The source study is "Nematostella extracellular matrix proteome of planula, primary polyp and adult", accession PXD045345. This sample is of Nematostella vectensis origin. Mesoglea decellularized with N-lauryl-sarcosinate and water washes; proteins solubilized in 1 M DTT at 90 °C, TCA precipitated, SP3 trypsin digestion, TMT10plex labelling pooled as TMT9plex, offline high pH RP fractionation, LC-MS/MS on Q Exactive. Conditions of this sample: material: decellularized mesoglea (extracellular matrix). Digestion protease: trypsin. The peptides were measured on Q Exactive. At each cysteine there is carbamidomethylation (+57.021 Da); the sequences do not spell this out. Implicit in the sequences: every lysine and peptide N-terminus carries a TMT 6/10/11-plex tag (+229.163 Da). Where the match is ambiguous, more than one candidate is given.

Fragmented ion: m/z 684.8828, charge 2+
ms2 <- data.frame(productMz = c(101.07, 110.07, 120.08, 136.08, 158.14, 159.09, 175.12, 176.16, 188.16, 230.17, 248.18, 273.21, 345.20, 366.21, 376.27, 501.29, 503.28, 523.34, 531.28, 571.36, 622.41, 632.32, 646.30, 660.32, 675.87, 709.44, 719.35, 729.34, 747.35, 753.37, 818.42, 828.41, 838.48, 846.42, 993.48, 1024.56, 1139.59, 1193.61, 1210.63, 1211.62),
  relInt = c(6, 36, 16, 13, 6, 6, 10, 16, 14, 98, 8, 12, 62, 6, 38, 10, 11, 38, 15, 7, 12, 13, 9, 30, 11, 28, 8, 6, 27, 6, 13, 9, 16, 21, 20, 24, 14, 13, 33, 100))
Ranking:
* DWESVFK 99%
Modified residues: only the fixed ones | Chemical formula: C59[13C]8H99N11[15N]2O17 | Precursor mass error: +1.4 ppm | Explained intensity: 62% | From protein: Exocyst complex subunit EXOC6/Sec15 C-terminal domain-containing protein (NEMVEDRAFT_v1g27328, A7S8C9) | Protein's organism: Nematostella vectensis | Precursor neutral mass: 1367.751 Da
Annotation:
* 230.17 = tag ion
* 345.20 = b1
* 376.27 = y1
* 523.34 = y2
* 660.32 = b3
* 709.44 = y4
* 747.35 = b4
* 1024.56 = y6
* 846.42 = b5
* 993.48 = b6
* 120.08 = Imm-F
* 838.48 = y5
* 531.28 = b2
* 818.42 = a5
* 632.32 = a3
* 622.41 = y3
* 675.87 = parent-H2O²⁺
* 503.28 = a2
* 828.41 = b5-H2O
* 719.35 = a4
* 159.09 = Imm-W
* 729.34 = b4-H2O